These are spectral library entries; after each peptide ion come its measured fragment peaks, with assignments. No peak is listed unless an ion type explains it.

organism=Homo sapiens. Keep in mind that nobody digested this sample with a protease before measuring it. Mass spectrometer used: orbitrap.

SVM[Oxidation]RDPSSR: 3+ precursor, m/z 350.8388
1. 112.087 3% <imm(R-NH3)>
2. 159.113 79% <a2>
3. 175.119 8% <y1>
4. 185.092 1% <internal PS>
5. 187.108 8% <b2>
6. 223.622 5% <y4++>
7. 245.125 2% <y2-NH3>
8. 262.153 4% <y2>
9. 303.141 1% <b5++>
10. 321.827 1% <y8+++>
11. 349.183 10% <y3>
12. 359.186 8% <y6++>
13. 419.171 17% <internal M[Oxidation]RD>
14. 424.197 1% <y7-NH3++>
15. 428.226 3% <y4-H2O>
16. 429.207 3% <y4-NH3>
17. 446.237 47% <y4>
18. 482.237 5% <y8++>
19. 518.243 4% <internal VM[Oxidation]RD>
20. 541.274 2% <b5-CH4SO>
21. 561.264 3% <y5>
22. 605.276 3% <b5>
23. 800.401 100% <y7-CH4SO>
24. 846.390 6% <y7-H2O>
25. 864.400 69% <y7>
26. 899.469 21% <y8-CH4SO>
Probability: 99%

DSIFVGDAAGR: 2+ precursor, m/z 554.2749
1. 86.097 82% <imm(L/I)>
2. 112.088 1% <imm(R-NH3)>
3. 120.081 13% <imm(F)>
4. 173.129 3% <internal SI-CO>
5. 175.073 4% <a2>
6. 175.120 7% <y1>
7. 185.056 2% <b2-H2O>
8. 201.123 5% <internal SI>
9. 203.067 9% <b2>
10. 219.150 8% <internal FV-CO>
11. 232.141 3% <y2>
12. 233.165 6% <internal IF-CO>
13. 244.093 1% <internal GDA>
14. 247.144 4% <internal FV>
15. 261.160 5% <internal IF>
16. 288.155 4% <a3>
17. 298.140 41% <b3-H2O>
18. 303.178 3% <y3>
19. 315.131 1% <internal GDAA>
20. 316.151 26% <b3>
21. 348.193 1% <internal SIF>
22. 374.215 37% <y4>
23. 445.205 1% <b4-H2O>
24. 463.220 8% <b4>
25. 489.241 7% <y5>
26. 529.234 2% <y6-NH3>
27. 546.264 94% <y6>
28. 645.332 74% <y7>
29. 775.370 2% <y8-NH3>
30. 792.401 100% <y8>
Probability: 99%

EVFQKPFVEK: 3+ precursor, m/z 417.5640
1. 101.071 3% <imm(Q)>
2. 120.081 100% <imm(F)>
3. 129.103 35% <y1-H2O>
4. 130.087 8% <y1-NH3>
5. 147.113 13% <y1>
6. 201.124 26% <a2>
7. 211.108 6% <b2-H2O>
8. 217.135 3% <internal PF-CO>
9. 229.118 4% <b2>
10. 245.129 8% <internal PF>
11. 258.145 9% <y2-H2O>
12. 276.160 3% <y2>
13. 344.198 8% <internal PFV>
14. 358.177 3% <b3-H2O>
15. 365.710 4% <y6-NH3++>
16. 374.222 12% <y6++>
17. 429.248 21% <y7-H2O++>
18. 429.742 29% <y7-NH3++>
19. 472.292 3% <internal KPFV>
20. 473.239 8% <internal PFVE>
21. 522.293 8% <y4>
22. 601.336 7% <y5-H2O>
23. 619.345 80% <y5>
24. 711.375 3% <b6-H2O>
25. 729.426 4% <y6-H2O>
26. 730.417 2% <y6-NH3>
27. 747.440 28% <y6>
28. 858.471 3% <y7-NH3>
29. 875.504 7% <y7>
30. 876.467 2% <b7>
31. 1022.567 54% <y8>
Probability: 99%

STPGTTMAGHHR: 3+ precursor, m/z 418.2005
1. 104.054 5% <imm(M)>
2. 110.072 17% <imm(H)>
3. 159.077 5% <internal GT>
4. 161.092 25% <a2>
5. 175.120 17% <y1>
6. 189.087 21% <b2>
7. 199.107 5% <internal TP>
8. 225.123 5% <y3++>
9. 256.128 6% <internal TPG>
10. 312.178 11% <y2>
11. 396.188 6% <y7-H2O++>
12. 412.529 18% <prec-NH3+++>
13. 449.241 7% <y3>
14. 506.260 28% <y4>
15. 577.297 35% <y5>
16. 708.333 20% <y6>
17. 809.382 29% <y7>
18. 910.428 20% <y8>
19. 949.443 13% <y9-H2O>
20. 967.462 52% <y9>
21. 1046.493 32% <y10-H2O>
22. 1064.509 100% <y10>
Probability: 99%

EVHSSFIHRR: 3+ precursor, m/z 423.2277
1. 102.055 2% <a1>
2. 110.072 24% <imm(H)>
3. 112.087 1% <imm(R-NH3)>
4. 120.081 2% <imm(F)>
5. 175.119 10% <y1>
6. 201.124 14% <a2>
7. 225.098 2% <internal HS>
8. 237.134 1% <internal VH>
9. 348.168 4% <b3-H2O>
10. 366.176 1% <b3>
11. 380.211 2% <y9+++>
12. 443.241 2% <y7-NH3++>
13. 451.254 3% <y3-NH3>
14. 511.279 3% <y8-H2O++>
15. 815.451 11% <y6>
16. 884.471 6% <y7-H2O>
17. 902.496 59% <y7>
18. 1021.544 19% <y8-H2O>
19. 1022.531 6% <y8-NH3>
20. 1039.555 100% <y8>
21. 1138.630 2% <y9>
Probability: 99%

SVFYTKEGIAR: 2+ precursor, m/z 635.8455
1. 102.056 1% <imm(E)>
2. 120.081 32% <imm(F)>
3. 136.076 7% <imm(Y)>
4. 159.113 47% <a2>
5. 175.119 15% <y1>
6. 187.108 27% <b2>
7. 230.150 2% <internal TK>
8. 246.156 1% <y2>
9. 247.142 2% <internal VF>
10. 265.117 1% <internal YT>
11. 283.144 11% <internal FY-CO>
12. 311.140 5% <internal FY>
13. 334.177 17% <b3>
14. 387.727 3% <y7++>
15. 412.186 2% <internal FYT>
16. 416.264 14% <y4>
17. 545.306 21% <y5>
18. 673.399 25% <y6>
19. 774.449 58% <y7>
20. 937.510 74% <y8>
21. 1066.573 11% <y9-H2O>
22. 1067.549 2% <y9-NH3>
23. 1084.591 100% <y9>
24. 1183.656 4% <y10>
25. 1270.679 95% <prec>
Probability: 99%